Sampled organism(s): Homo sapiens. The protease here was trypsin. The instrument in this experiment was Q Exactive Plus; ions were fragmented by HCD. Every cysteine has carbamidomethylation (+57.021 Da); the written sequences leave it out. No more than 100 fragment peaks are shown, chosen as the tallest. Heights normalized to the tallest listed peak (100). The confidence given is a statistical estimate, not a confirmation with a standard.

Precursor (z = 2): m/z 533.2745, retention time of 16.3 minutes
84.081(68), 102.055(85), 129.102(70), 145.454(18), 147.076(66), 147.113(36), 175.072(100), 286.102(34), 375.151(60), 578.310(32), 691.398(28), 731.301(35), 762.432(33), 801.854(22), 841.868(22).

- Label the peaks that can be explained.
  147.113 is y1 | 578.310 is y5 | 691.398 is y6 | 762.432 is y7 | 175.072 is b2 | 375.151 is b4 | 129.102 is y1-H2O | 286.102 is b3-H2O | 147.076 is a2 | 84.081 is immonium K-NH3 | 102.055 is immonium E

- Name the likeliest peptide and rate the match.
  SSEAIKESSK
Chance of being right: 0.99

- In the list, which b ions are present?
  b2 and b4.

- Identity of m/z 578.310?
  That's y5 at m/z 578.310, in other words the last 5 residues (KESSK), charge 1+.

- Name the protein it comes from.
  AT-rich interactive domain-containing protein 1A (ARID1A, O14497), residues 1929 to 1938.